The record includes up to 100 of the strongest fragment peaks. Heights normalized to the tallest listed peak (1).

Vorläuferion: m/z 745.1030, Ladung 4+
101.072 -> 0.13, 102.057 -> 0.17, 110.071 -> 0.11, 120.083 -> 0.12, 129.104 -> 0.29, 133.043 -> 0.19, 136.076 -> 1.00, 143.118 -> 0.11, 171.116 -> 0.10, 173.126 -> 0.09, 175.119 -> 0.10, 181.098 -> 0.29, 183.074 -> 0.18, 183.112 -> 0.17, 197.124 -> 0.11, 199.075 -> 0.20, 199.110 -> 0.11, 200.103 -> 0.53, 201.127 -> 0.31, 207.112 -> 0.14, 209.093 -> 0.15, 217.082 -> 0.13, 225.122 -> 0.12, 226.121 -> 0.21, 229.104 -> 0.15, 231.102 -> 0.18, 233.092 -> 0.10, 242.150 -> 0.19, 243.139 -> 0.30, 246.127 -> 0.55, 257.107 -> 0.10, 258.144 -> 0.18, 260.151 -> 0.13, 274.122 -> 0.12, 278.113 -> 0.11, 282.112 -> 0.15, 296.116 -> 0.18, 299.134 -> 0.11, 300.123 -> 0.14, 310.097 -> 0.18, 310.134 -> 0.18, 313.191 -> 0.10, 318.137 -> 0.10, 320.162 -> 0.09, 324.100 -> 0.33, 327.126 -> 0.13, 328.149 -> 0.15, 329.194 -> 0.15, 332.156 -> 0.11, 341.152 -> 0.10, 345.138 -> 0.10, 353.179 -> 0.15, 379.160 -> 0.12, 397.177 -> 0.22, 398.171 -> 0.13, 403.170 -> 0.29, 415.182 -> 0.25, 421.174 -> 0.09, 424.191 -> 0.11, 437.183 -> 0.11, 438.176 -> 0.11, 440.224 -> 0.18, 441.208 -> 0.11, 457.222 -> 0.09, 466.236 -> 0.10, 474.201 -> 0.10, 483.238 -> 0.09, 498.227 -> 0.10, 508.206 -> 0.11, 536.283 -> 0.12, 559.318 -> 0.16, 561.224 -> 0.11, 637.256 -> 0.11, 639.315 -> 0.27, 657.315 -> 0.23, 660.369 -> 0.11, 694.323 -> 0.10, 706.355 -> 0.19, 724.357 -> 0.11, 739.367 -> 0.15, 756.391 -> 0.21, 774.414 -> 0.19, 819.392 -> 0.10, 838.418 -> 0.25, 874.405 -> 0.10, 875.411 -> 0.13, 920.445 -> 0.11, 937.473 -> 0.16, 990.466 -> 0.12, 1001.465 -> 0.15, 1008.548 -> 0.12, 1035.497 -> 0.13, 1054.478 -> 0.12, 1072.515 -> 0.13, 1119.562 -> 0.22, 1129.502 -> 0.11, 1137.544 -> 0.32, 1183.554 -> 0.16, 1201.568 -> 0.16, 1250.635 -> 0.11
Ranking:
1) AQIQSEPTESLGVYC(cam)LEAYNTSM(ox)NKK	0.90
Monoisotopic mass: 2976.3845 Da
Matched intensity: 36%
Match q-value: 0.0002
Precursor neutral mass: 2976.383 Da
Residues the ladder does not order: A1-Q2, Q4-E6, P7-L16, T21-S22, M23-K26
Peak labels: 536.283 = y4, 724.357 = y6, 838.418 = y7, 1001.465 = y8, 1072.515 = y9, 1201.568 = y10, 200.103 = b2, 313.191 = b3, 657.315 = b6, 129.104 = y1-H2O, 559.318 = y5-CH4SO, 660.369 = y6-CH4SO, 706.355 = y6-H2O, 774.414 = y7-CH4SO, 937.473 = y8-CH4SO, 1183.554 = y10-H2O, 1250.635 = y11-CH4SO, 183.074 = b2-NH3, 639.315 = b6-H2O, 1054.478 = b10-NH3, 258.144 = internal-SLG, 320.162 = internal-GVY, 328.149 = internal-EPT, 379.160 = internal-YNT, 415.182 = internal-SEPT, 474.201 = internal-C(cam)LEA, 101.072 = imm(Q), 102.057 = imm(E), 133.043 = imm(C(cam)), 136.076 = imm(Y)

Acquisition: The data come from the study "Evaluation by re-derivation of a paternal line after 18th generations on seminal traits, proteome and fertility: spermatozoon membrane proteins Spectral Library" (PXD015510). Sample species: Oryctolagus cuniculus cuniculus. Sample details: strain: paternal line R; material: spermatozoa. The enzyme used for digestion was trypsin. Measured on TripleTOF 5600.